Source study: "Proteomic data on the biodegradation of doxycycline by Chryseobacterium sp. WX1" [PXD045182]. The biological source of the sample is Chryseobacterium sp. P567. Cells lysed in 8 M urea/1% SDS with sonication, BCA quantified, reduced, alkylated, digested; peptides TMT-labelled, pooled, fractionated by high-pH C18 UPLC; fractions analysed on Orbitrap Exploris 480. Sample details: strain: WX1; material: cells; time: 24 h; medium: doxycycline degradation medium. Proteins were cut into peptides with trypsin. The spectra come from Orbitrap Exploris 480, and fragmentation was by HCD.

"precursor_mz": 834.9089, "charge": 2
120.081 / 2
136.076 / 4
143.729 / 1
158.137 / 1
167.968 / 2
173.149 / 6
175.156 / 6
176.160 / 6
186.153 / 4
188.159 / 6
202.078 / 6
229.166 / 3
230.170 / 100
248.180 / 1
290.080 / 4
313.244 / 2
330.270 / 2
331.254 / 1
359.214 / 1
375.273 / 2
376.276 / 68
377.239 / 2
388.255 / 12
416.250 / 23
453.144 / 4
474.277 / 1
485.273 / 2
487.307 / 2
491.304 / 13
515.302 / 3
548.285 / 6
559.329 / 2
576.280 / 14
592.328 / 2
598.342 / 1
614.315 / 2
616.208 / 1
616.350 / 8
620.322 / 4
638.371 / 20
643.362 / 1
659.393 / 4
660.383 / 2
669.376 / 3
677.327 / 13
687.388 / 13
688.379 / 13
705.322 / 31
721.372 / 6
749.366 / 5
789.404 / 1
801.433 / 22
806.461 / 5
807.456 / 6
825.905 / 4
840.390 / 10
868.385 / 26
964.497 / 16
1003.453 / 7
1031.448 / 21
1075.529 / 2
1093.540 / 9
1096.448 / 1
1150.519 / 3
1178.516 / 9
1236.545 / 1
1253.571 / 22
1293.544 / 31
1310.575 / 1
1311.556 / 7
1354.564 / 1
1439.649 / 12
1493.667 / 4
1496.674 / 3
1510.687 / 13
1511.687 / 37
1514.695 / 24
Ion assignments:
m/z 376.276: y1
m/z 491.304: y2
m/z 638.371: y3
m/z 801.433: y4
m/z 964.497: y5
m/z 1093.540: y6
m/z 1253.571: y7
m/z 416.250: b1
m/z 576.280: b2
m/z 705.322: b3
m/z 868.385: b4
m/z 1031.448: b5
m/z 1178.516: b6
m/z 1293.544: b7
m/z 474.277: y2-NH3
m/z 1075.529: y6-H2O
m/z 1236.545: y7-NH3
m/z 388.255: a1
m/z 548.285: a2
m/z 677.327: a3
m/z 840.390: a4
m/z 1003.453: a5
m/z 1150.519: a6
m/z 825.905: precursor-H2O^2
m/z 290.080: C[Carbamidomethyl]E internal
m/z 453.144: C[Carbamidomethyl]EY internal
m/z 616.208: C[Carbamidomethyl]EYY internal
m/z 120.081: imm(F)
m/z 136.076: imm(Y)
m/z 230.170: cleaved tag
Match: [TMT6plex]-WC[Carbamidomethyl]EYYFDK[TMT6plex] 99%
Modified residues: a TMT 6/10/11-plex tag on the N-terminus, carbamidomethylation on C2 and a TMT 6/10/11-plex tag on K8 | Formula: C74[13C]8H111N13[15N]2O20S | Monoisotopic mass: 1667.8060 Da | Explained intensity: 67% | Bonds covered: 7 of 7 | Measured neutral mass: 1667.803 Da | Residues the ladder does not order: none